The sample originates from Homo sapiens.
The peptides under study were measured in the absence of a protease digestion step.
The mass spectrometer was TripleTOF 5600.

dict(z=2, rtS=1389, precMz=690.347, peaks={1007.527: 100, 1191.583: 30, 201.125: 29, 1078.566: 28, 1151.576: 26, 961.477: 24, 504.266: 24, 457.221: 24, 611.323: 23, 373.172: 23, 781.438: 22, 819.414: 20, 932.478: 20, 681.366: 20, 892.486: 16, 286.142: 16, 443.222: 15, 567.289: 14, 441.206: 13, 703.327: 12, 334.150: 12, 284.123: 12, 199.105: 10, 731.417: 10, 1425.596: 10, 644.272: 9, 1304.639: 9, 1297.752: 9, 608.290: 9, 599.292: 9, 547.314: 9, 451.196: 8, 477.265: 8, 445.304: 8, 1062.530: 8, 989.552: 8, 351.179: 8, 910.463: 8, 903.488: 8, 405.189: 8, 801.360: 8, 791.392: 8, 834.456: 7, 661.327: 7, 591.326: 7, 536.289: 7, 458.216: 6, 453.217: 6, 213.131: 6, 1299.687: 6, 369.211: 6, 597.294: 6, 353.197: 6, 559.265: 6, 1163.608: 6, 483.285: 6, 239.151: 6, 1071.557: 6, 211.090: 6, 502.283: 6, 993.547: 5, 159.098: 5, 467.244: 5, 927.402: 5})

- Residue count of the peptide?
  It contains 14 residues.

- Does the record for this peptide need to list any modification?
  No modifications to list.

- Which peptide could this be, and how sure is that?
  DLGSPEGIAVDHLG
Probability: 99%

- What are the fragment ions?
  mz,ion
1007.53,y10
1191.58,b12
201.13,a2
1151.58,y12
504.27,y10^2+
611.32,y6
373.17,b4
781.44,y8
286.14,b3
567.29,y12-H2O^2+
441.21,y4
1304.64,b13
910.46,y9

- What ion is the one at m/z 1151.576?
  Ion: y12. m/z: 1151.576. Corresponds to the last 12 residues (GSPEGIAVDHLG), charge 1+.

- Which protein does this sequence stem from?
  Nidogen-1 (NID1, P14543), residues 1019 to 1032.

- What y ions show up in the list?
  y4, y6, y8, y9, y10 and y12.

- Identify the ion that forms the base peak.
  The ion y10 accounts for m/z 1007.527: the last 10 residues (PEGIAVDHLG), charge 1+.